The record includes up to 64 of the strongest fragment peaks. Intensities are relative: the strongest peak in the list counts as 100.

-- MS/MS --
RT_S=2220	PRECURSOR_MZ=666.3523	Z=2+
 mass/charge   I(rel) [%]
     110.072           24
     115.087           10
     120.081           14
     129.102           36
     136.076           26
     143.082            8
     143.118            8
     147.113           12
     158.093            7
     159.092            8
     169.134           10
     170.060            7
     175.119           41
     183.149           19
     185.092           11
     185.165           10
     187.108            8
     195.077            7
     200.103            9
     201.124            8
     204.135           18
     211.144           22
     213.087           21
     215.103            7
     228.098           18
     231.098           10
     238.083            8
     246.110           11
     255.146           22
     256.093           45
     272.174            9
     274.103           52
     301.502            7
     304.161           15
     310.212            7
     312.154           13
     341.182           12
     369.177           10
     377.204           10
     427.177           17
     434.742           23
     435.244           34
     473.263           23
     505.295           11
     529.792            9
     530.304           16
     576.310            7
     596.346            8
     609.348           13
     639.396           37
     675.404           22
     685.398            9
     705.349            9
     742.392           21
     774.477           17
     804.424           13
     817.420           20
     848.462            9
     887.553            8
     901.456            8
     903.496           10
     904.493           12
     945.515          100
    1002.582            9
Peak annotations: 147.113 -> y1; 204.135 -> y2; 685.398 -> y6; 848.462 -> y7; 945.515 -> y8; 473.263 -> y8 2+; 274.103 -> b3; 129.102 -> y1-H2O; 187.108 -> y2-NH3; 256.093 -> b3-H2O; 369.177 -> b4-H2O; 246.110 -> a3; 742.392 -> internal-PYLRPD; 136.076 -> Y immonium
Possible peptides:
  N[Deamidated]GTIPYLRPDGK (98%)
Modified residues: deamidation on N1; Formula: C59H94N16O19; Calculated mass: 1330.6881 Da; Precursor mass error: +1.4 ppm; Matched intensity: 36%; Observed mass: 1330.690 Da; Residues whose order the peaks leave open: N1-T3, L7-D10

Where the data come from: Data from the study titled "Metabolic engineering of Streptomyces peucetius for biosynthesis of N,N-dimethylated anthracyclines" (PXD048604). The sample derives from Streptomyces peucetius subsp. caesius. Digestion was done with trypsin. Instrument and fragmentation method: Q Exactive HF, HCD.